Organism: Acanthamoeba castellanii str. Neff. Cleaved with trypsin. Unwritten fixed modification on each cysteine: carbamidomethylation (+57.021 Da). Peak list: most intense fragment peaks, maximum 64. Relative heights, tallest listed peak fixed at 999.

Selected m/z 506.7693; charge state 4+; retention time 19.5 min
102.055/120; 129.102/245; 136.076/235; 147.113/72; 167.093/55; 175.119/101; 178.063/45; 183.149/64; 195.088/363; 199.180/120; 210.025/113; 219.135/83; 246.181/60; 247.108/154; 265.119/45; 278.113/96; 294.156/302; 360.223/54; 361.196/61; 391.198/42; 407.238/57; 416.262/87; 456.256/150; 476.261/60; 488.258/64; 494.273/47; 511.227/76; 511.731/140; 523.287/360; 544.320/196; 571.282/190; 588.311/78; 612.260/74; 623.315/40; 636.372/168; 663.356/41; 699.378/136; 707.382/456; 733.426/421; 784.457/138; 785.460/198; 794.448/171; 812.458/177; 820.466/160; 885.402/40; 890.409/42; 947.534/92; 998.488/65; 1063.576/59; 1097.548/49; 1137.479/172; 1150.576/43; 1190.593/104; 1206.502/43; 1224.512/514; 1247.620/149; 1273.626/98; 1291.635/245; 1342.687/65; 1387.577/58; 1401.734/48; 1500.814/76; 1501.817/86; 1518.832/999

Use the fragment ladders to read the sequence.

The precursor appears at m/z 506.7693 with charge 4+; its neutral mass is 2023.048 Da.

y series, read from the C-terminus, starting from water plus a proton (19.018):
y1 147.113: +128.095 = K
y2 246.181: +99.068 = V
y3 360.223: +114.042 = N
y4 523.287: +163.064 = Y
y5 636.372: +113.085 = L/I
y6 733.426: +97.054 = P
y 1401.734: +668.308 = a stretch of undetermined residues
From: last y ion; to: whole peptide (MH+); difference: 622.32 = a stretch of undetermined residues

The b ladder begins at 1.007 (a proton) and is read from the N-terminus:
b2 195.088: +194.081 = possibly G + H (order not shown)
b3 294.156: +99.068 = V
b4 407.238: +113.082 = L/I
b5 494.273: +87.035 = S
b6 623.315: +129.042 = E
b 1190.593: +567.278 = a stretch of undetermined residues
b 1291.635: +101.042 = T

Result: [194.081]VLSE[567.278]TPLYNVK, incomplete where a mass is shown. Leu and Ile weigh the same, so both are written L.

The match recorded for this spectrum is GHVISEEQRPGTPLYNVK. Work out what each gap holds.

194.081: GH, 194.080 by calculation
567.278: EQRPG, 567.277 by calculation
Calculated mass 2023.049 Da; observed 2023.048 Da.

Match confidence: high
Fragment assignments: 102.055 = imm(E), 129.102 = y1-18, 136.076 = imm(Y), 147.113 = y1, 167.093 = a2, 195.088 = b2, 246.181 = y2, 294.156 = b3, 360.223 = y3, 391.198 = internal LYN, 407.238 = b4, 476.261 = b5-18, 494.273 = b5, 523.287 = y4, 623.315 = b6, 636.372 = y5, 733.426 = y6, 1190.593 = b11, 1273.626 = b12-18, 1291.635 = b12, 1401.734 = y12